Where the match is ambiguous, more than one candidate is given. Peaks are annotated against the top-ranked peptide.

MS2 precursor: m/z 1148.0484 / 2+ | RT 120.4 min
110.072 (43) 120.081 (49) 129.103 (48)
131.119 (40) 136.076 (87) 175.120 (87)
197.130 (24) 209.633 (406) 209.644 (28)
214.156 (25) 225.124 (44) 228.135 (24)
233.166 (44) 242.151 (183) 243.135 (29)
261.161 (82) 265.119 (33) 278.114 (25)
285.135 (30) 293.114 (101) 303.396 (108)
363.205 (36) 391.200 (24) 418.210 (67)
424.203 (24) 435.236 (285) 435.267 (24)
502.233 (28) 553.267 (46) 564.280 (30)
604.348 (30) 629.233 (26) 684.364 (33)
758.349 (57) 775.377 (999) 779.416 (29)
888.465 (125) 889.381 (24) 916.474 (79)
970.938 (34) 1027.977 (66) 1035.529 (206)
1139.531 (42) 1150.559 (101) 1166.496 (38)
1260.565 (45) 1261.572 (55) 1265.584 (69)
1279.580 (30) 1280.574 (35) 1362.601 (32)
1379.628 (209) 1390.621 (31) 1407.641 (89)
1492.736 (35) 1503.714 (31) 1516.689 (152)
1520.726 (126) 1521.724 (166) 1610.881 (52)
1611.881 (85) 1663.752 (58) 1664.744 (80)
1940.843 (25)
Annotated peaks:
mz,ion
175.120,y1 +R
435.236,y3 +PY
564.280,y4 +E
775.377,y6 +PN
888.465,y7 +I
1035.529,y8 +F
1150.559,y9 +D
1265.584,y10 +D
1379.628,y11 +N
1516.689,y12 +H
1663.752,y13 +F
970.938,y16^2 +GGY
242.151,b2 +LQ
779.416,b7
916.474,b8 +H
1260.565,b11 +NDD
1407.641,b12 +F
1520.726,b13 +I
418.210,y3-NH3
758.349,y6-NH3
1362.601,y11-NH3
225.124,b2-NH3
1390.621,b12-NH3
214.156,a2
1492.736,a13
1139.531,precursor-NH3^2
228.135,internal LGG
233.166,internal FI-CO
261.161,internal FI
278.114,internal GGY
285.135,internal FH
391.200,internal LGGY
110.072,imm(H)
120.081,imm(F)
136.076,imm(Y)
1261.572,b11 isotope
1521.724,b13 isotope
1664.744,y13 isotope
ID: LQLGGYFHNDDFIPNEPYR
Posterior probability: 99%
Modifications: none; Formula: C106H147N27O31; Calculated monoisotopic mass: 2294.0756 Da; Measured neutral mass: 2294.082 Da; Order taken from the database: L1-Q2, G4-Y6, P14-N15, P17-Y18

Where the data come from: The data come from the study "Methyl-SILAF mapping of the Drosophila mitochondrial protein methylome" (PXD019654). Taxonomy: Drosophila melanogaster. Cleavage enzyme: trypsin. Which fragmentation method? HCD.